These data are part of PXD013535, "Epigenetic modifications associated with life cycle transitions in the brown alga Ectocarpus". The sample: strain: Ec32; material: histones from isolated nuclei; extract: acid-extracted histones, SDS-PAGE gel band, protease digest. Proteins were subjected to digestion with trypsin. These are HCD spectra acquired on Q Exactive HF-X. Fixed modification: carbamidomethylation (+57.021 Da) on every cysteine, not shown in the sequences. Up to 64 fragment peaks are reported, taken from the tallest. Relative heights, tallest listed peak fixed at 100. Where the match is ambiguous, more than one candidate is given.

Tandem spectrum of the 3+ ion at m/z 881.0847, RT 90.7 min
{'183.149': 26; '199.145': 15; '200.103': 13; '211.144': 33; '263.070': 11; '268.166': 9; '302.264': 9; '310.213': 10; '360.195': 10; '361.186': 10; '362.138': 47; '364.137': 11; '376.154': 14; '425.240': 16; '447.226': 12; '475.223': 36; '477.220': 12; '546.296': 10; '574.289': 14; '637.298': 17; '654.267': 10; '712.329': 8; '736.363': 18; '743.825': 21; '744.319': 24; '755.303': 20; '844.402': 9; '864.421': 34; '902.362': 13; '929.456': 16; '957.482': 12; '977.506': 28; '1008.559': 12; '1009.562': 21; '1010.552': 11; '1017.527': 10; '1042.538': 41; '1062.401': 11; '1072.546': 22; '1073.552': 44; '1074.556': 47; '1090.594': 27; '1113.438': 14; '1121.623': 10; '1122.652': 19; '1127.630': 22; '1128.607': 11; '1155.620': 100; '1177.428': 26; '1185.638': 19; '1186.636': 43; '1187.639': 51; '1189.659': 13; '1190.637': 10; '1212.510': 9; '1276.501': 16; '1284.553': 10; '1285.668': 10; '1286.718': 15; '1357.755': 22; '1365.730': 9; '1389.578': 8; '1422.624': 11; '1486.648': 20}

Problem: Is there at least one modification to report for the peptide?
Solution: Yes. Modification(s): oxidation on M20.

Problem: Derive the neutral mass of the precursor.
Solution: The calculation (m/z − 1.00728) × 3 returns 2640.232 Da.

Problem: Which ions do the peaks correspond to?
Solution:
* 654.27 = y(5)
* 755.30 = y(6)
* 902.36 = y(7)
* 1062.40 = y(8)
* 1177.43 = y(9)
* 1276.50 = y(10)
* 1389.58 = y(11)
* 1486.65 = y(12)
* 743.83 = y(12)++
* 199.15 = b(2)
* 929.46 = b(8)
* 1042.54 = b(9)
* 1155.62 = b(10)
* 1365.73 = b(12)
* 1113.44 = y(9)-CH4SO
* 1212.51 = y(10)-CH4SO
* 1127.63 = a(10)
* 310.21 = int(PLV)
* 425.24 = int(PLVD)

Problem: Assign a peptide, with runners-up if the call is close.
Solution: VVVDNMRDLIPLVDCFTECM(ox)AK (prob. 0.99)
Probably mixed in: AQTFSTYQDNQPAVLIQVFEGER, charge 3, m/z 881.10; its peaks: b(2) 200.10, y(5) 637.30, y(6) 736.36, y(7) 864.42, y(8) 977.51, y(9) 1090.59, y(10) 1189.66, b(11) 1284.55, y(12) 1357.76